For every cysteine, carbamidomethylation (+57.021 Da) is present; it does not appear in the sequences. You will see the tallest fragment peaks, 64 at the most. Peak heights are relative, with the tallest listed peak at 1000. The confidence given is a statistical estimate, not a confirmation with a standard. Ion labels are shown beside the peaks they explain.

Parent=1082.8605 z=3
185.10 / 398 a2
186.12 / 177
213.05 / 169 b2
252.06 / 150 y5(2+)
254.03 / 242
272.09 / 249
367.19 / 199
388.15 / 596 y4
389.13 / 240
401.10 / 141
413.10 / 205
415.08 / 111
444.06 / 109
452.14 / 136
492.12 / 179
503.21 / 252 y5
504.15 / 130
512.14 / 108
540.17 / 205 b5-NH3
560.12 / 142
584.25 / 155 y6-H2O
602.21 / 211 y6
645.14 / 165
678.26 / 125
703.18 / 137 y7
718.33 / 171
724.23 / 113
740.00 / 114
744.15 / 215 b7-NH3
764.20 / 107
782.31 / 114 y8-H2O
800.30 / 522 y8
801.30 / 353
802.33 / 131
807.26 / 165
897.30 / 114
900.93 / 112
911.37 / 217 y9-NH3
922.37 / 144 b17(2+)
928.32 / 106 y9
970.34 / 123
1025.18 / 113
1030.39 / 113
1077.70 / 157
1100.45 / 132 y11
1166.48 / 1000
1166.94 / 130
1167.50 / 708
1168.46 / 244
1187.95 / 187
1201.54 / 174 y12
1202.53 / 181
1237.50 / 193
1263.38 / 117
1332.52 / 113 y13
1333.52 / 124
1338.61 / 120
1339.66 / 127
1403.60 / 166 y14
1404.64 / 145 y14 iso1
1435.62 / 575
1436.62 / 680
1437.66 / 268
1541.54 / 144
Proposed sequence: VIDDNFGLTEGLMTTVHAMTATQPTVDGPSK
Probability correct: 0.90
Not ruled out: none
PTMs: none; Molecular formula: C139H224N36O49S2; Calculated mass: 3245.5584 Da; Precursor mass error: +0.4 ppm; Matched intensity: 32%; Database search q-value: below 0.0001; Protein: Glyceraldehyde-3-phosphate dehydrogenase (Tery_2881, Q110M1); Protein positions: 166-196

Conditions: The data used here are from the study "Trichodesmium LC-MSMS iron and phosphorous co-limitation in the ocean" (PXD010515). The origin of the sample is Trichodesmium erythraeum IMS101. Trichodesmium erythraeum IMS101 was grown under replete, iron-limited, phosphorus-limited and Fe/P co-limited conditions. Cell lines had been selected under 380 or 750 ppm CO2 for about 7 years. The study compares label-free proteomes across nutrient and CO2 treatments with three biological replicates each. Sample conditions: strain: IMS101. The peptides come from proteins digested with trypsin. Mass spectrometer used: Orbitrap Fusion. Expect fragment mass errors of up to 0.5 m/z.